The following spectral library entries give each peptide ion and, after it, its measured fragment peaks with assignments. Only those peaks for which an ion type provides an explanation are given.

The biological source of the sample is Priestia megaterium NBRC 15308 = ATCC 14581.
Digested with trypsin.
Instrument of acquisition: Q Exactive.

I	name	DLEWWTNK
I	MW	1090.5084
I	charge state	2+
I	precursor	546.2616
m/z              интенсивность    отнесение
201.12           1000             a2
159.09           891              imm(W)
86.10            363              imm(L/I)
84.08            347              imm(K-NH3)
129.10           324              y1-H2O
130.09           182              y1-NH3
229.12           147              b2
147.11           114              y1
362.20           52               y3
84.05            50               imm(E-H2O)
261.16           50               y2
87.06            40               imm(N)
102.06           40               imm(E)
//
ID confidence: 95%

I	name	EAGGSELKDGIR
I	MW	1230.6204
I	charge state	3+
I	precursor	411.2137
m/z              интенсивность    отнесение
345.22           1000             y3
183.08           602              b2-H2O
460.25           533              y4
175.12           523              y1
588.35           521              y5
701.43           436              y6
86.10            293              imm(L/I)
1031.55          252              y10
812.46           232              y7-H2O
102.06           158              a1
956.51           140              y9-H2O
217.08           136              internal SE
199.07           133              internal SE-H2O
917.50           124              y8
184.07           114              internal GGS-H2O
173.09           108              a2
202.08           106              internal GGS
87.06            93               internal GG-CO
115.05           92               internal GG
974.52           91               y9
571.32           82               y5-NH3
158.09           78               y1-NH3
189.09           70               internal SE-CO
145.06           57               internal GS
1013.53          51               y10-H2O
127.05           50               internal GS-H2O
//
ID confidence: 99%